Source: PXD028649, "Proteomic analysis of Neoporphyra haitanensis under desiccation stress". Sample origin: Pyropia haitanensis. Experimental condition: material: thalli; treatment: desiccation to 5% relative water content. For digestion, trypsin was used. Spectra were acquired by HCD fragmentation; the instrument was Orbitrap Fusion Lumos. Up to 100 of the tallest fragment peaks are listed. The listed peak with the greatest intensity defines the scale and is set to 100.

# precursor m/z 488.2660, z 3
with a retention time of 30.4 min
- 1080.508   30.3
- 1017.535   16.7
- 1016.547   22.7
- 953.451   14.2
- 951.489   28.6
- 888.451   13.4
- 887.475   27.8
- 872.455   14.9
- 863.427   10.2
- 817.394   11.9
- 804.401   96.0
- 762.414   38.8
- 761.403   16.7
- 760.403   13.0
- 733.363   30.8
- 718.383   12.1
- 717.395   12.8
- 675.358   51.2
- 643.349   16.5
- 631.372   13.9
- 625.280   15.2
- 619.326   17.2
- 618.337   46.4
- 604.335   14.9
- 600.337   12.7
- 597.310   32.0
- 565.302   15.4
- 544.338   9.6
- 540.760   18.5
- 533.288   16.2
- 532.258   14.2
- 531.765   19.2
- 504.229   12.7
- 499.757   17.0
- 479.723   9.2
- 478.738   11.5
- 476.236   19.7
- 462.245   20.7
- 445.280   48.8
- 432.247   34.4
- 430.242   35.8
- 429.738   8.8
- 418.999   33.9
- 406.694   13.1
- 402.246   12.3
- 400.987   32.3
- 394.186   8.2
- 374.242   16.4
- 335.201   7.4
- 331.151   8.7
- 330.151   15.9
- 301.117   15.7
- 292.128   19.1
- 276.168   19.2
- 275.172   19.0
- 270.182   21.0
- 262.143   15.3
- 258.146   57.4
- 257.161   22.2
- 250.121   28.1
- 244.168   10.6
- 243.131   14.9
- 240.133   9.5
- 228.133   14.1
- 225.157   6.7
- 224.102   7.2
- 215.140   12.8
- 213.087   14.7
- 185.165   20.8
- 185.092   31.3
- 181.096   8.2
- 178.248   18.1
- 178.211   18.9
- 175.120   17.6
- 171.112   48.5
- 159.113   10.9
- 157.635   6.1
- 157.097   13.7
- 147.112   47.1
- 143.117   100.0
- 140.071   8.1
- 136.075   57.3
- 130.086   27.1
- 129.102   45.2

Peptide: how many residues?
13 amino acid residues.

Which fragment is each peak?
y(1)-H2O = 129.10 | y(1)-NH3 = 130.09 | a(2) = 143.12 | y(1) = 147.11 | b(2) = 171.11 | y(2) = 262.14 | b(3) = 270.18 | y(8) 2+ = 476.24 | y(9)-H2O 2+ = 531.77 | y(9)-NH3 2+ = 532.26 | y(9) 2+ = 540.76 | y(10) 2+ = 597.31 | y(5) = 604.34 | y(12) 2+ = 675.36 | y(8) = 951.49 | y(9) = 1080.51

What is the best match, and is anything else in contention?
1) IGVIESM(ox)LDKVDK (confidence 0.98)

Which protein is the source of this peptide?
Uncharacterized protein (I4F81_012714, A0ACC3CK45, Pyropia yezoensis), residues 263 to 275 (not unique: other genes encoding it, 1).

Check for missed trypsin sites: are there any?
The sequence shows 1: after K10.

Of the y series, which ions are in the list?
y1, y2, y5, y8, y9, y10 and y12.

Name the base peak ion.
Peak m/z 143.117 -> a(2): the first 2 residues (IG), charge 1+, minus CO.